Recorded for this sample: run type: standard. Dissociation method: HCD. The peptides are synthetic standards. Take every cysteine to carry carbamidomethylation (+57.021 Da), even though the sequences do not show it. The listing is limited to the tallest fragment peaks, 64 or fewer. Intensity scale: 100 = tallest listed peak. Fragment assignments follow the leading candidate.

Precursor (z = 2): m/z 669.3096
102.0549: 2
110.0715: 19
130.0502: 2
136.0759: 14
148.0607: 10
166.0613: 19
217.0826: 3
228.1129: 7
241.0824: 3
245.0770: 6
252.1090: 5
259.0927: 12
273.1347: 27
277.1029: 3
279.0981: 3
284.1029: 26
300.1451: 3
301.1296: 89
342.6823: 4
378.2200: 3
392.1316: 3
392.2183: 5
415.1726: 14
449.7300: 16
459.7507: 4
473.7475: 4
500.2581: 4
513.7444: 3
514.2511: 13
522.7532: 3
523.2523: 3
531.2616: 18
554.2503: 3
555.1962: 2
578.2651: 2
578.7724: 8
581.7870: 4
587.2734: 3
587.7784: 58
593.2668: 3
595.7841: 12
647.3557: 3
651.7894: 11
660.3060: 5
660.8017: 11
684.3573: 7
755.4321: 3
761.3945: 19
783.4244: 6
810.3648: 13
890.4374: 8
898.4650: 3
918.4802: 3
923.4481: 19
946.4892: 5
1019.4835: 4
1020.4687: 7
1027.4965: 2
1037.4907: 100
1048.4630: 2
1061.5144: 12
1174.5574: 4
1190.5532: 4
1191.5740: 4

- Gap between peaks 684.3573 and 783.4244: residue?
  gap=99.0671; residue=valine (V); residue mass=99.0684

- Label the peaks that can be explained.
  y1 +E (148.06), y2 +E (277.10), y3 +D (392.13), y4 +Y (555.20), y6 +RV (810.36), y7 +I (923.45), y8 +N (1037.49), y9 +H (1174.56), y9(2+) (587.78), b2 +YH (301.13), b3 +N (415.17), b5 +IR (684.36), b5(2+) (342.68), b6 +V (783.42), b6(2+) (392.22), b7 +Y (946.49), b7(2+) (473.75), b8 +D (1061.51), b8(2+) (531.26), b9 +E (1190.55), b9(2+) (595.78), y1-H2O (130.05), y2-H2O (259.09), y8-H2O (1019.48), y8-NH3 (1020.47), y9-H2O(2+) (578.77), b8-NH3(2+) (522.75), b9-NH3(2+) (587.27), a2 (273.13), a6 (755.43), p-H2O(2+) (660.31), p-NH3(2+) (660.80), int DE-CO (217.08), int DE (245.08), int HN (252.11), int YD (279.10), immonium E (102.05), immonium H (110.07), immonium Y (136.08), b8-NH3(2+) isotope (523.25)

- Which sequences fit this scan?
  YHNIRVYDEE
Estimated confidence: confident

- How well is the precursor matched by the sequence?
  Since the calculated m/z is 669.3097, the error works out to -0.1 ppm.

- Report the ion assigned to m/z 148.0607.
  Peak m/z 148.0607 -> y1: the last residue (E), charge 1+.

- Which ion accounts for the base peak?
  It is y8 at m/z 1037.4907: the last 8 residues (NIRVYDEE), charge 1+.

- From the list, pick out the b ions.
  b2, b3, b5, b6, b7, b8 and b9.